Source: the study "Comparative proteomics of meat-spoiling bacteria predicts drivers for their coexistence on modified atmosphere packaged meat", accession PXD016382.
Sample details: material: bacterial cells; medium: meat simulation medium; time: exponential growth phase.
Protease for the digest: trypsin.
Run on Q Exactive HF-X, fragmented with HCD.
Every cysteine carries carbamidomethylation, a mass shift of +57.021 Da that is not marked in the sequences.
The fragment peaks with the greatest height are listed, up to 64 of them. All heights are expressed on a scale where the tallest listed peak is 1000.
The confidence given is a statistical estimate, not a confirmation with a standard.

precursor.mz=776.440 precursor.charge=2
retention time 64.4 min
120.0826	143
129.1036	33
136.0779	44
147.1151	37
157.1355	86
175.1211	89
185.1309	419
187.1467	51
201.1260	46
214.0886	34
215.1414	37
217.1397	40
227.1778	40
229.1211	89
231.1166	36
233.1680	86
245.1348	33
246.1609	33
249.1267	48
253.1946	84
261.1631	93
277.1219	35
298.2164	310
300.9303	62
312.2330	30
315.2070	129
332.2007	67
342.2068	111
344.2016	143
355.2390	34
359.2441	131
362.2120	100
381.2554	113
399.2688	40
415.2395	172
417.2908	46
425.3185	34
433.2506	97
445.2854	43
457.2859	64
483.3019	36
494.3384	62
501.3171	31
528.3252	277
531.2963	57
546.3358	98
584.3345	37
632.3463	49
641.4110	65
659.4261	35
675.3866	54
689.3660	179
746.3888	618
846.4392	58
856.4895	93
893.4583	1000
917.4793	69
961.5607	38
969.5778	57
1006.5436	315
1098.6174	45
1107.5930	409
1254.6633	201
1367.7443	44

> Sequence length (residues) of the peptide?
It has 15 residues.

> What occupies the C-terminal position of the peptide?
Arginine (R)

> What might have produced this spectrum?
1. IALFTIFGGTGDLAR: very strong

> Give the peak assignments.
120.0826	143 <immonium F>
129.1036	33 <unassigned>
136.0779	44 <unassigned>
147.1151	37 <unassigned>
157.1355	86 <a2>
175.1211	89 <y1>
185.1309	419 <b2>
187.1467	51 <int TI-CO>
201.1260	46 <unassigned>
214.0886	34 <unassigned>
215.1414	37 <int TI>
217.1397	40 <unassigned>
227.1778	40 <unassigned>
229.1211	89 <unassigned>
231.1166	36 <int FT-H2O>
233.1680	86 <int LF-CO>
245.1348	33 <unassigned>
246.1609	33 <y2>
249.1267	48 <int FT>
253.1946	84 <unassigned>
261.1631	93 <int LF>
277.1219	35 <unassigned>
298.2164	310 <b3>
300.9303	62 <unassigned>
312.2330	30 <unassigned>
315.2070	129 <unassigned>
332.2007	67 <int ALF>
342.2068	111 <unassigned>
344.2016	143 <int LFT-H2O>
355.2390	34 <unassigned>
359.2441	131 <y3>
362.2120	100 <int LFT>
381.2554	113 <unassigned>
399.2688	40 <unassigned>
415.2395	172 <unassigned>
417.2908	46 <a4>
425.3185	34 <unassigned>
433.2506	97 <int ALFT>
445.2854	43 <b4>
457.2859	64 <unassigned>
483.3019	36 <unassigned>
494.3384	62 <unassigned>
501.3171	31 <unassigned>
528.3252	277 <b5-H2O>
531.2963	57 <y5>
546.3358	98 <b5>
584.3345	37 <unassigned>
632.3463	49 <y6>
641.4110	65 <b6-H2O>
659.4261	35 <b6>
675.3866	54 <unassigned>
689.3660	179 <y7>
746.3888	618 <y8>
846.4392	58 <unassigned>
856.4895	93 <unassigned>
893.4583	1000 <y9>
917.4793	69 <unassigned>
961.5607	38 <unassigned>
969.5778	57 <unassigned>
1006.5436	315 <y10>
1098.6174	45 <unassigned>
1107.5930	409 <y11>
1254.6633	201 <y12>
1367.7443	44 <y13>
Apparently also in the isolation window: DLLLEIGLEEIPAK/2 at m/z 776.96, with 147.1151 y1; 229.1211 b2; 315.2070 y3; 342.2068 b3; 584.3345 b5; 856.4895 y8; 969.5778 y9; 1098.6174 y10